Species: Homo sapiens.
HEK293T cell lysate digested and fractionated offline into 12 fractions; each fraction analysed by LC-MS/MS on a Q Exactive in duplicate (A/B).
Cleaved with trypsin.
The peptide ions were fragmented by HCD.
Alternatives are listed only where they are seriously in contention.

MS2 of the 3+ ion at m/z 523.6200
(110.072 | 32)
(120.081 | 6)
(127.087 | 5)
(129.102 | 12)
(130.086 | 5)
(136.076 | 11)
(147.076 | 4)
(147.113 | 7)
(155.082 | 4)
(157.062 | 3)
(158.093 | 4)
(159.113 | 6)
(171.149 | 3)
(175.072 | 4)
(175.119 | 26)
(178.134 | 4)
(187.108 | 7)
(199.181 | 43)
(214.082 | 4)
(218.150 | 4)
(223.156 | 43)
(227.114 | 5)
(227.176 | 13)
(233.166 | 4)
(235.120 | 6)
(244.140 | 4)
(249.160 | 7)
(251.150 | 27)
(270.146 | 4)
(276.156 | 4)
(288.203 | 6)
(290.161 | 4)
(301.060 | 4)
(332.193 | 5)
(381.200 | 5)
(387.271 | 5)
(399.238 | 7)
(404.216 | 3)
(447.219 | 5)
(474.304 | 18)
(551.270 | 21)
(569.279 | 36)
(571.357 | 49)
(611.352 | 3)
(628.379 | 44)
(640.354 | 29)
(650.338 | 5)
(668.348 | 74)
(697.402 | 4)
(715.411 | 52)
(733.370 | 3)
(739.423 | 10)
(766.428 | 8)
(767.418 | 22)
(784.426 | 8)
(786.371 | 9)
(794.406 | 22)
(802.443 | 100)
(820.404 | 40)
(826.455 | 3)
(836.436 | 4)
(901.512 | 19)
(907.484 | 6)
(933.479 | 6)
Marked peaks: 110.072: immonium H, 127.087: internal GP-CO, 147.076: internal SS-CO, 155.082: internal GP, 157.062: internal SS-H2O, 158.093: y1-NH3, 159.113: internal SV-CO, 175.072: internal SS, 175.119: y1, 187.108: internal SV, 227.114: b2-NH3, 244.140: b2, 288.203: y2, 381.200: b3, 387.271: y3, 474.304: y4, 551.270: b5-H2O, 569.279: b5, 571.357: y5, 611.352: y6-NH3, 628.379: y6, 640.354: a6, 650.338: b6-H2O, 668.348: b6, 697.402: y7-H2O, 715.411: y7, 739.423: a7, 767.418: b7, 784.426: y8-H2O, 802.443: y8, 836.436: b8-H2O, 901.512: y9
Match: SRHTSVVSSGPSVLR
Reliability: 99%
Mods: none; Elemental formula: C65H113N23O22; Precursor error: -3.1 ppm; Protein match: Nuclear receptor corepressor 1 (NCOR1, O75376); Position in protein: 1446-1460; Taxon: Homo sapiens; Precursor neutral mass: 1567.838 Da
Likely interfering peptide: HITFVDNAK, charge 2, m/z 522.78; its peaks: 147.113: y1, 218.150: y2, 251.150: b2, 332.193: y3, 447.219: y4, 794.406: y7, 907.484: y8